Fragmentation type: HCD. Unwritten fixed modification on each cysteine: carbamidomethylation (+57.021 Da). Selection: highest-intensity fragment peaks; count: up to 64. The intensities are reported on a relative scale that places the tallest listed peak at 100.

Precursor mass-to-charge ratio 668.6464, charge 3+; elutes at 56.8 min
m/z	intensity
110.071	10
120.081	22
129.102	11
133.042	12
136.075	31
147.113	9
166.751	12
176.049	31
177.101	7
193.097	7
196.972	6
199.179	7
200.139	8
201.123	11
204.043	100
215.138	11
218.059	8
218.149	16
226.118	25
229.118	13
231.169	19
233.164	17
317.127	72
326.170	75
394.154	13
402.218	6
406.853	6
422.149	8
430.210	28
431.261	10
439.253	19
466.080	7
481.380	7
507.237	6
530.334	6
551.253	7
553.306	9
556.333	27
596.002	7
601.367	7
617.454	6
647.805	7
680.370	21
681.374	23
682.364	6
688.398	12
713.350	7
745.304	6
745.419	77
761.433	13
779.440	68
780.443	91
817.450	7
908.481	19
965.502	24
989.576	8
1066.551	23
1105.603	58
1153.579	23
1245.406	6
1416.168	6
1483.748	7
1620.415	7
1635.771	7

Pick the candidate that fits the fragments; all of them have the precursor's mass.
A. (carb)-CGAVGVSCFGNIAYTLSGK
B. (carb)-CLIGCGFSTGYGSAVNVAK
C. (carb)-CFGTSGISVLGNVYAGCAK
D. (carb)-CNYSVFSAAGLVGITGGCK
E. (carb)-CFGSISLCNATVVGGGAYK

Choice B, (carb)-CLIGCGFSTGYGSAVNVAK.

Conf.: 99%
Peak identities: 120.081 imm. F, 129.102 y1-H2O, 133.042 imm. C(cam), 136.075 imm. Y, 147.113 y1, 176.049 a1, 200.139 y2-H2O, 201.123 y2-NH3, 204.043 b1, 218.059 int(GC), 218.149 y2, 317.127 b2, 402.218 a3, 422.149 int(GCGF), 430.210 b3, 431.261 y4, 530.334 y5, 601.367 y6, 688.398 y7, 745.419 y8, 908.481 y9, 965.502 y10, 1066.551 y11, 1153.579 y12